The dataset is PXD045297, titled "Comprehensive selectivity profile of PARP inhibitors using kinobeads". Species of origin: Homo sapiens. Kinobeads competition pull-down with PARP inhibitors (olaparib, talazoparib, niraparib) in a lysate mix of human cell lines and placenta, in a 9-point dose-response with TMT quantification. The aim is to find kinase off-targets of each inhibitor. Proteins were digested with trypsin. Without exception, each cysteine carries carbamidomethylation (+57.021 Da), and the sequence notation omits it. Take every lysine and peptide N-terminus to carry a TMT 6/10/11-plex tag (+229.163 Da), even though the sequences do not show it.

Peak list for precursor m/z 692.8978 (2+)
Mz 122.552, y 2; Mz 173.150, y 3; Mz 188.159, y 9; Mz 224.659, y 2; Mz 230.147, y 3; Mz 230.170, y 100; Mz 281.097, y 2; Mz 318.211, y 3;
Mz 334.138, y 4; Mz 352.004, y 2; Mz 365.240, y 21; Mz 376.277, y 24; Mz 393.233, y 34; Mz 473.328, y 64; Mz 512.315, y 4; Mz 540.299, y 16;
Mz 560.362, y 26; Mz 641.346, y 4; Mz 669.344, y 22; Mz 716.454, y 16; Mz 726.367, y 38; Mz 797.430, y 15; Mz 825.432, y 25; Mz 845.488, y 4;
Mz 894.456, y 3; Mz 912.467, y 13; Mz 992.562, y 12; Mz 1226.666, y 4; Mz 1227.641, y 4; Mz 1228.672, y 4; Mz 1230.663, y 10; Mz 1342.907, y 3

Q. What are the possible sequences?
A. YFEGVSPK 0.99

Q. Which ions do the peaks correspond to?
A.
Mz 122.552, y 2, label ?; Mz 173.150, y 3, label ?; Mz 188.159, y 9, label ?; Mz 224.659, y 2, label ?; Mz 230.147, y 3, label ?; Mz 230.170, y 100, label intact tag; Mz 281.097, y 2, label ?; Mz 318.211, y 3, label ?;
Mz 334.138, y 4, label int FEG; Mz 352.004, y 2, label ?; Mz 365.240, y 21, label a1; Mz 376.277, y 24, label y1; Mz 393.233, y 34, label b1; Mz 473.328, y 64, label y2; Mz 512.315, y 4, label a2; Mz 540.299, y 16, label b2;
Mz 560.362, y 26, label y3; Mz 641.346, y 4, label a3; Mz 669.344, y 22, label b3; Mz 716.454, y 16, label y5; Mz 726.367, y 38, label b4; Mz 797.430, y 15, label ?; Mz 825.432, y 25, label b5; Mz 845.488, y 4, label y6;
Mz 894.456, y 3, label b6-H2O; Mz 912.467, y 13, label b6; Mz 992.562, y 12, label y7; Mz 1226.666, y 4, label ?; Mz 1227.641, y 4, label ?; Mz 1228.672, y 4, label ?; Mz 1230.663, y 10, label ?; Mz 1342.907, y 3, label ?

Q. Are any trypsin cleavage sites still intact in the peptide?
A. No site was missed.

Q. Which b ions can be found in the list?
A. b1, b2, b3, b4, b5 and b6.

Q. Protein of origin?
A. DNA-dependent protein kinase catalytic subunit (PRKDC, P78527), residues 682 to 689.